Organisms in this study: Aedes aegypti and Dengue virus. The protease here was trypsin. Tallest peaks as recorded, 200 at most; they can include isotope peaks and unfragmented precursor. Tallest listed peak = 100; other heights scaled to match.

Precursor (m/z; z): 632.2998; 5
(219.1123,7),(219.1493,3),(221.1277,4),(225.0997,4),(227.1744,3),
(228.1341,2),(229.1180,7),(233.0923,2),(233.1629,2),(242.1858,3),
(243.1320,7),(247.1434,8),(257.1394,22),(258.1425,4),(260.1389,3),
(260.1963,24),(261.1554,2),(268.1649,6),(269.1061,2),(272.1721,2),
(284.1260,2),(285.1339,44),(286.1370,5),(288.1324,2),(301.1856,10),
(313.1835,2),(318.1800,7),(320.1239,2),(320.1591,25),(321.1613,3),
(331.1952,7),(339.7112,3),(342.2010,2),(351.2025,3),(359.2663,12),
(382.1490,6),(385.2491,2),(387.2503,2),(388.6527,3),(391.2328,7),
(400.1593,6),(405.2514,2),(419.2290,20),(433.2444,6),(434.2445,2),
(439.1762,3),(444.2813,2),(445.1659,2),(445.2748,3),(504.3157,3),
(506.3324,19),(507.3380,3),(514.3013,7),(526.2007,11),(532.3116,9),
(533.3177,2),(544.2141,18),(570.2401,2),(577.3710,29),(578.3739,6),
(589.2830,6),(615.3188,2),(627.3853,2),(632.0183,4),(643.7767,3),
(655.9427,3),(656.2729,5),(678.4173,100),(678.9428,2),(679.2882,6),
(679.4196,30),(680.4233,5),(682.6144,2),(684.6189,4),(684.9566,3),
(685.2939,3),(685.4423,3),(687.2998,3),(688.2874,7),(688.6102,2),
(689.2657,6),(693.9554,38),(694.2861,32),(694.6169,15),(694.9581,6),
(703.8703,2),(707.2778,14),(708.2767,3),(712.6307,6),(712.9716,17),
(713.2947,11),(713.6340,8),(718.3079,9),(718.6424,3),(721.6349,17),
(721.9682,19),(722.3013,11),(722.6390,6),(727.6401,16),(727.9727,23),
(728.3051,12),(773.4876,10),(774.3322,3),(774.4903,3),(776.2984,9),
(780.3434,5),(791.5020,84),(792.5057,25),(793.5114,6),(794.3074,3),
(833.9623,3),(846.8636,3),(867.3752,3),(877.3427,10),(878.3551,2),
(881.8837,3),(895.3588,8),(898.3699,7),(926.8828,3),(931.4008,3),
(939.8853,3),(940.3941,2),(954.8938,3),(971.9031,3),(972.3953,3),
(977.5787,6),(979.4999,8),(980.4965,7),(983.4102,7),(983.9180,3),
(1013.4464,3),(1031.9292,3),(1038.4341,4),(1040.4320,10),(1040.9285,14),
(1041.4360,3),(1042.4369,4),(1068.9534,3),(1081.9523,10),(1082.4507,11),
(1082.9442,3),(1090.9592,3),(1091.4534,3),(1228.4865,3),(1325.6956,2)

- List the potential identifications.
  HFDGSYSTFGEHRGNSEGNTWLTAFVLK [0.99]

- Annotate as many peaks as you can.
  260.20 is y2+ | 359.27 is y3+ | 506.33 is y4+ | 577.37 is y5+ | 678.42 is y6+ | 339.71 is y6++ | 791.50 is y7+ | 977.58 is y8+ | 285.13 is b2+ | 400.16 is b3+ | 544.21 is b5+ | 707.28 is b6+ | 794.31 is b7+ | 895.36 is b8+ | 1042.44 is b9+ | 1228.49 is b11+ | 846.86 is b15++ | 954.89 is b17++ | 983.41 is b18++ | 655.94 is b18+++ | 1040.43 is b19++ | 693.96 is b19+++ | 1090.96 is b20++ | 727.64 is b20+++ | 242.19 is y2-H2O+ | 331.20 is y6-NH3++ | 773.49 is y7-H2O+ | 387.25 is y7-H2O++ | 382.15 is b3-H2O+ | 439.18 is b4-H2O+ | 526.20 is b5-H2O+ | 689.27 is b6-H2O+ | 776.30 is b7-H2O+ | 388.65 is b7-H2O++ | 877.34 is b8-H2O+ | 1031.93 is b19-NH3++ | 1081.95 is b20-H2O++ | 257.14 is a2+ | 219.11 is AF internal | 219.15 is FV-CO internal | 247.14 is FV internal | 260.14 is TW-CO internal | 288.13 is TW internal | 318.18 is AFV internal | 320.12 is FDG internal | 320.16 is TAF internal | 419.23 is TAFV internal | 433.24 is LTAF internal | 258.14 is a2+ 13C | 286.14 is b2+ 13C | 321.16 is TAF internal 13C | 434.24 is LTAF internal 13C | 507.34 is y4+ 13C | 578.37 is y5+ 13C | 656.27 is b18+++ 13C | 679.42 is y6+ 13C | 680.42 is y6+ 13C2 | 694.29 is b19+++ 13C | 694.62 is b19+++ 13C2 | 708.28 is b6+ 13C | 727.97 is b20+++ 13C | 728.31 is b20+++ 13C2 | 774.49 is y7-H2O+ 13C | 792.51 is y7+ 13C | 793.51 is y7+ 13C2 | 983.92 is b18++ 13C | 1040.93 is b19++ 13C | 1041.44 is b19++ 13C2 | 1082.45 is b20-H2O++ 13C | 1082.94 is b20-H2O++ 13C2 | 1091.45 is b20++ 13C

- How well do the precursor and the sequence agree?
  That is an error of -2.0 ppm, since the calculated m/z is 632.3011.